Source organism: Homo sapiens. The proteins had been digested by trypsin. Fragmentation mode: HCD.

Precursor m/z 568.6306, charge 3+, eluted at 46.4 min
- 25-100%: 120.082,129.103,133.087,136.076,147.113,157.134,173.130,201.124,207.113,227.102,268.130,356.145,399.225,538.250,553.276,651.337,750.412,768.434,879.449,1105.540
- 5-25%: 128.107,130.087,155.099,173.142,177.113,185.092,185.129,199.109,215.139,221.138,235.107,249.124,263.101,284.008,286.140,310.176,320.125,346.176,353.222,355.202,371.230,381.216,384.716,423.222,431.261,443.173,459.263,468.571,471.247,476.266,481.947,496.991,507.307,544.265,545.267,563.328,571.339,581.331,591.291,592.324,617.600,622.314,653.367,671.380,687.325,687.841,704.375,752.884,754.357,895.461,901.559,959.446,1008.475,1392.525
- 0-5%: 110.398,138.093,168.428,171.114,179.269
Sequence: VTPSTLPEEVLDFEK [0.99]
Elemental formula: C77H122N16O27
Calculated mass: 1702.8665 Da
Mass error: +2.0 ppm
Cleavages seen: 9 of 14
From protein: Coiled-coil domain-containing protein 112 (CCDC112, Q8NEF3)
Position in protein: 141-155
Taxon: Homo sapiens
Measured neutral mass: 1702.870 Da
Residues whose order the peaks leave open: V1-T2, P3-L6, F13-E14
Matched peaks: 1105.540 y9+, 651.337 y5+, 201.124 b2+, 553.276 y9++, 173.130 a2+, 750.412 y6+, 538.250 y4+, 120.082 imm(F), 879.449 y7+, 147.113 y1+, 268.130 internal TPS-H2O, 129.103 y1-H2O+, 356.145 internal PEE, 399.225 internal PSTL, 286.140 internal TPS, 581.331 b6-H2O+, 423.222 y3+, 1008.475 y8+, 544.265 y9-H2O++, 130.087 y1-NH3+, 471.247 internal EEVL